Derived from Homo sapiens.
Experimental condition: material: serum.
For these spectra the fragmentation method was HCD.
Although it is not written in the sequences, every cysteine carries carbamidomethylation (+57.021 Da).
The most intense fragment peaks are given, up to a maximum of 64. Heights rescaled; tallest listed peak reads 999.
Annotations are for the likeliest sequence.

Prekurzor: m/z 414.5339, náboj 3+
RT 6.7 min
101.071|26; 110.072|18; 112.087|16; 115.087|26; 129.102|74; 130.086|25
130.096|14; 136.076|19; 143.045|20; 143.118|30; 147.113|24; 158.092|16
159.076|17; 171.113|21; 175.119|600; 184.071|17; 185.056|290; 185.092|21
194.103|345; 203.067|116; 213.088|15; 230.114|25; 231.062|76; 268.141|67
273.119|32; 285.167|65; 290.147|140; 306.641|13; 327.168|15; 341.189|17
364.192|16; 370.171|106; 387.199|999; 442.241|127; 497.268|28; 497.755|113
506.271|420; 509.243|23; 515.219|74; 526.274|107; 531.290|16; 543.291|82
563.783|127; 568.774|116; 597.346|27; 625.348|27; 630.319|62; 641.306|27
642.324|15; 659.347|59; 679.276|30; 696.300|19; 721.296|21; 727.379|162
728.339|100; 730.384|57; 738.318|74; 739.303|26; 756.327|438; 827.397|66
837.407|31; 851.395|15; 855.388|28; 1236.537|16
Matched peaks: y1 = 175.119 | y2 = 290.147 | y3 = 387.199 | y3(2+) = 194.103 | y5 = 543.291 | y6 = 630.319 | y7 = 727.379 | y7(2+) = 364.192 | y8(2+) = 442.241 | y9(2+) = 506.271 | y10(2+) = 563.783 | b2 = 231.062 | b4 = 515.219 | b5(2+) = 306.641 | b7 = 756.327 | b8 = 855.388 | y1-17 = 158.092 | y2-17 = 273.119 | y3-17 = 370.171 | y9-18(2+) = 497.268 | y9-17(2+) = 497.755 | b7-18 = 738.318 | b7-17 = 739.303 | a2 = 203.067 | a8 = 827.397 | int(PS) = 185.092 | int(PD) = 213.088 | int(QR) = 285.167 | imm. Q = 101.071 | imm. R-17 = 112.087
Ranked matches:
* DN(deam)QRPSGVPDR: 99%
Monoisotopic mass: 1240.5796 Da
Cleavages seen: 10 of 10
Protein: Immunoglobulin lambda variable 6-57 (IGLV6-57, P01721)
Taxon: Homo sapiens